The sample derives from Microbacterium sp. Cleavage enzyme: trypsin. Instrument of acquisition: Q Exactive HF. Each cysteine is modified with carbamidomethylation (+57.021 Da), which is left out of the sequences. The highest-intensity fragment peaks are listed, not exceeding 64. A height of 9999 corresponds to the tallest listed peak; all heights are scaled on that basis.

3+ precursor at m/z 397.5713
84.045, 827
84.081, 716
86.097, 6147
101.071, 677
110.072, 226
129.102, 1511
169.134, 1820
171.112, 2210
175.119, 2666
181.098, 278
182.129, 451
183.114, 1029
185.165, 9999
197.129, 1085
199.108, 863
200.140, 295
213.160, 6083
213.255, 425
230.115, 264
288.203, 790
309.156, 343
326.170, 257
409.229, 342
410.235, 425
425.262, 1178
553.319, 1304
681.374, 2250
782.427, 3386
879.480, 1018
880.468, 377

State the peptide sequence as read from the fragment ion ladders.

The precursor ion (m/z 397.5713, charge 3+) has a neutral mass of 1189.692 Da.

y ladder from the C-terminus, baseline water + proton = 19.018:
y1 175.119: +156.101 = R
y2 288.203: +113.084 = L/I
y3 425.262: +137.059 = H
y4 553.319: +128.057 = Q
y5 681.374: +128.055 = Q
y6 782.427: +101.053 = T
y7 879.480: +97.053 = P
How far from the last y ion to MH+? 311.22 = a stretch that the mass alone does not identify

Together the steps give <gap 311.22>PTQQHLR, with each open stretch written as its mass. I and L are not distinguished.

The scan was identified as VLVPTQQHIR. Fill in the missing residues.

311.22 = VLV (calculated 311.221)
Calculated mass 1189.693 Da; observed 1189.692 Da.

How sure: near certain, 99%
Identified fragments: 84.045 imm. Q-NH3, 86.097 imm. L/I, 101.071 imm. Q, 110.072 imm. H, 169.134 VP-CO internal, 171.112 PT-CO internal, 175.119 y1, 181.098 PT-H2O internal, 185.165 a2, 197.129 VP internal, 199.108 PT internal, 213.160 b2, 230.115 TQ internal, 288.203 y2, 425.262 y3, 553.319 y4, 681.374 y5, 782.427 y6, 879.480 y7